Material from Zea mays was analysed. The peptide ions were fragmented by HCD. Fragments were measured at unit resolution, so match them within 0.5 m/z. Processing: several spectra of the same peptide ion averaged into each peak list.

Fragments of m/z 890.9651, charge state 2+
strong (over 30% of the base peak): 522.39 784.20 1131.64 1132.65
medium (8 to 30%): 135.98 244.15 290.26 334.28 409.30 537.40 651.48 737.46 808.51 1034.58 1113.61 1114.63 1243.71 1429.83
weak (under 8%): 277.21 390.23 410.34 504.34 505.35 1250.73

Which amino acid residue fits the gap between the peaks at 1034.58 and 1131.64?
The residue matching the gap of 97.06 is proline (P), residue mass 97.05.

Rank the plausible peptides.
{"TLHGLQPPEASIFENK": 0.99}

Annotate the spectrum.
mz,ion
244.15,y2-NH3
334.28,b3-H2O
390.23,y3
409.30,b4
410.34,b4 M+1
504.34,b5-H2O
522.39,b5
537.40,y4
737.46,y6
784.20,y14^2
808.51,y7
1034.58,y9
1113.61,b11-H2O or y10-H2O
1114.63,b11-NH3 or y10-NH3
1131.64,y10
1132.65,y10 M+1
1429.83,y13

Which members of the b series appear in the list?
b4 and b5.

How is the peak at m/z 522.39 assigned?
Ion: b5. m/z: 522.39. Corresponds to the first 5 residues (TLHGL), charge 1+.